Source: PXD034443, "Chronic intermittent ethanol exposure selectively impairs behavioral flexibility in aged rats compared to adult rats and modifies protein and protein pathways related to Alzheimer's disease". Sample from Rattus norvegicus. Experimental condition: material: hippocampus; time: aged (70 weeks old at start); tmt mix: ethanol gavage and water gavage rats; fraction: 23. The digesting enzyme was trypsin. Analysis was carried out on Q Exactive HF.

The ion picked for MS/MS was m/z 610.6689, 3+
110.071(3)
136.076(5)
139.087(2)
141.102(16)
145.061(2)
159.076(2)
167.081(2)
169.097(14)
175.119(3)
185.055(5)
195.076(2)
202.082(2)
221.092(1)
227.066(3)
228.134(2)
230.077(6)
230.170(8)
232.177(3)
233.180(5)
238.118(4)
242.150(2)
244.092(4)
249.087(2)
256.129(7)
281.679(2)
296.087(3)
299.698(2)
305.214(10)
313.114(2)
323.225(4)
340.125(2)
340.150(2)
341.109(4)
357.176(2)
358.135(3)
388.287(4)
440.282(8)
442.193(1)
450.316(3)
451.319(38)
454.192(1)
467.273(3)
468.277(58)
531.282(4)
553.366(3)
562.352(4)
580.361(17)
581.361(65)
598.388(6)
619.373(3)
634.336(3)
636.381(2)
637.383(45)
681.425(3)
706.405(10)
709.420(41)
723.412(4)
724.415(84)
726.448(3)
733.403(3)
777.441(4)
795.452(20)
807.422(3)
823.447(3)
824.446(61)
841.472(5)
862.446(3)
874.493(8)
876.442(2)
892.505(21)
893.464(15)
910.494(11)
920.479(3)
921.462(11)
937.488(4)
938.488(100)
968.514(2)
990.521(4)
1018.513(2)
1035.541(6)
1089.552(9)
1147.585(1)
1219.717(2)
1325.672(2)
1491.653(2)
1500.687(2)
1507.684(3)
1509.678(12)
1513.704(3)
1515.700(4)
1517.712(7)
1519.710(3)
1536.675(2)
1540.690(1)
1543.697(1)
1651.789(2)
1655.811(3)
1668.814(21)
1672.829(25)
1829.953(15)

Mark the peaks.
- Imm-Y, 136.076
- int PA-CO, 141.102
- int SG, 145.061
- int AS, 159.076
- int PA, 169.097
- int DN-CO, 202.082
- int DN, 230.077
- int PAS-H2O, 238.118
- int LQ, 242.150
- int QD, 244.092
- int PAS, 256.129
- y2-H2O++, 281.679
- tag ion, 305.214
- int LQD, 357.176
- int QDN, 358.135
- a1+, 440.282
- int PASGE, 442.193
- y1+, 451.319
- b1+, 468.277
- a2+, 553.366
- y2-H2O+, 562.352
- y2+, 580.361
- b2+, 581.361
- y3-H2O+, 619.373
- y3+, 637.383
- a3+, 681.425
- y4-H2O+, 706.405
- b3+, 709.420
- y4+, 724.415
- y5-H2O+, 777.441
- y5+, 795.452
- b4-NH3+, 807.422
- b4+, 824.446
- y6-H2O+, 874.493
- y6+, 892.505
- a5+, 910.494
- b5-H2O+, 920.479
- b5-NH3+, 921.462
- b5+, 938.488
- b6-NH3+, 1018.513
- b6+, 1035.541
- b7-NH3+, 1089.552

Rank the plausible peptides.
[TMTpro]-YLQDNPASGEK[TMTpro]
Estimated probability: 0.99

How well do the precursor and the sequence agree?
Calculated m/z 610.6678 implies an error of +1.8 ppm.

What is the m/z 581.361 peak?
The ion b2+ accounts for m/z 581.361: the first 2 residues (YL), charge 1+.

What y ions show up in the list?
y1, y2, y3, y4, y5 and y6.